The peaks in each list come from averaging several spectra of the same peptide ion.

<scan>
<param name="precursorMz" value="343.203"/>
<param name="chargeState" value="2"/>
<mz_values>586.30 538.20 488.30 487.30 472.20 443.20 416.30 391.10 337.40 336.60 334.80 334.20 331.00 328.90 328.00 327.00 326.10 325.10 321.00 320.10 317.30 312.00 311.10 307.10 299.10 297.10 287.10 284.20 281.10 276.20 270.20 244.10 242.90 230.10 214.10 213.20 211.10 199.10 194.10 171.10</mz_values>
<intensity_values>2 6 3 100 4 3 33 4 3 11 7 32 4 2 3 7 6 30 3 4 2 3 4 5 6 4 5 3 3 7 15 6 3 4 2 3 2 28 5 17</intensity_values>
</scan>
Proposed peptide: VVAPGSR (fairly high, 85%)
Formula: C29H52N10O9; Share of listed intensity explained: 59%; Protein match: Aromatic amino acid aminotransferase C56E4.03 (SPAC56E4.03, O14192); Location: 298-304; Order not fixed by the main ion series: P4-R7
Peak labels:
mz,ion
171.10,a2
199.10,b2
270.20,b3
334.20,precursor-18^2
416.30,y4
487.30,y5
488.30,y5 M+1
586.30,y6

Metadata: This one is from Schizosaccharomyces pombe. The peptide ions were fragmented by CID. Low-resolution MS/MS; allow 0.5 m/z on fragment masses.